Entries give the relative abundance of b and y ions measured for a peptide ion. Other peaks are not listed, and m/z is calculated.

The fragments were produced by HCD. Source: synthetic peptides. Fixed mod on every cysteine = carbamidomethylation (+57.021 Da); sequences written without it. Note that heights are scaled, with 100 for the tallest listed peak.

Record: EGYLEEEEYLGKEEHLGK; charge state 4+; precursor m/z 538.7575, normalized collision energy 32
449.243=100 <y8^2>
505.785=83 <y9^2>
147.113=78 <y1>
587.317=77 <y10^2>
716.359=59 <y12^2>
780.881=49 <y13^2>
845.402=40 <y14^2>
897.479=39 <y8>
651.838=35 <y11^2>
204.134=34 <y2>
712.362=32 <y6>
317.218=27 <y3>
350.135=21 <b3>
583.320=17 <y5>
454.277=12 <y4>
187.071=9 <b2>

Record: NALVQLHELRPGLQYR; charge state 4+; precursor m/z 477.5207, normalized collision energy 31
536.970=100 <y13^3>
634.847=84 <y10^2>
691.389=84 <y11^2>
755.418=69 <y12^2>
566.317=45 <y9^2>
574.665=27 <y14^3>
501.796=26 <y8^2>
423.567=21 <y10^3>
804.952=19 <y13^2>
503.948=18 <y12^3>
186.087=17 <b2>
461.261=15 <y11^3>
636.346=11 <y5>
733.399=10 <y6>
299.171=8 <b3>
175.119=7 <y1>
598.344=7 <y15^3>
445.254=2 <y7^2>
338.182=2 <y2>

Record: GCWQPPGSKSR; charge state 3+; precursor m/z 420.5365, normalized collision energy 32
364.706=100 <y7^2>
728.405=66 <y7>
631.352=62 <y6>
316.180=53 <y6^2>
218.059=24 <b2>
534.299=20 <y5>
175.119=9 <y1>
477.278=5 <y4>
262.151=5 <y2>
390.246=3 <y3>
267.653=2 <y5^2>
404.139=2 <b3>
521.775=1 <y9^2>
239.143=1 <y4^2>
856.464=1 <y8>
726.303=1 <b6>

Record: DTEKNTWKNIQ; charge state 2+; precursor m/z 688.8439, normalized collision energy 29
147.076=100 <y1>
559.267=64 <b9^2>
615.809=54 <b10^2>
260.160=47 <y2>
688.378=37 <y5>
502.298=32 <y4>
516.285=30 <y8^2>
903.468=25 <y7>
631.330=24 <y10^2>
217.082=22 <b2>
875.389=21 <b7>
1003.484=18 <b8>
588.262=17 <b5>
789.425=16 <y6>
374.203=14 <y3>
580.807=14 <y9^2>
346.124=10 <b3>
474.219=9 <b4>
1117.527=9 <b9>
1031.563=8 <y8>
1230.611=7 <b10>
1160.606=2 <y9>
438.198=1 <b7^2>

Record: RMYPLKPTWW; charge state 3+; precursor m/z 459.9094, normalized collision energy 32
451.212=100 <b3>
789.444=74 <b6>
205.097=69 <y1>
661.349=68 <b5>
288.149=23 <b2>
391.176=12 <y2>
589.277=10 <y4>
717.372=10 <y5>
443.752=9 <b7^2>
494.276=9 <b8^2>
548.265=6 <b4>

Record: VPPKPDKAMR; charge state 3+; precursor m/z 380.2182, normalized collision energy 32
717.371=100 <y6>
175.119=37 <y1>
505.292=25 <y4>
520.289=24 <y9^2>
359.189=24 <y6^2>
471.763=24 <y8^2>
377.197=13 <y3>
942.519=8 <y8>
423.237=7 <y7^2>
845.466=5 <y7>
620.318=5 <y5>
197.128=5 <b2>
306.159=5 <y2>

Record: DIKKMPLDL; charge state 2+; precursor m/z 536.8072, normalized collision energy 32
844.496=100 <y7>
457.266=78 <y4>
247.129=70 <y2>
616.349=62 <b5>
713.401=61 <b6>
471.260=59 <b8^2>
479.294=57 <y8^2>
229.118=56 <b2>
413.746=52 <b7^2>
132.102=47 <y1>
716.401=43 <y6>
422.752=39 <y7^2>
826.486=34 <b7>
357.204=27 <b6^2>
485.308=24 <b4>
588.306=24 <y5>
941.512=17 <b8>
360.213=7 <y3>

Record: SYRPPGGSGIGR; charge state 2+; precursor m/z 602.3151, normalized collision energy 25
797.426=100 <y9>
407.204=82 <b3>
399.217=24 <y9^2>
175.119=12 <y1>
972.490=11 <b10>
1029.511=8 <b11>
251.103=6 <b2>
859.406=5 <b9>
700.374=4 <y8>
486.749=3 <b10^2>
802.384=3 <b8>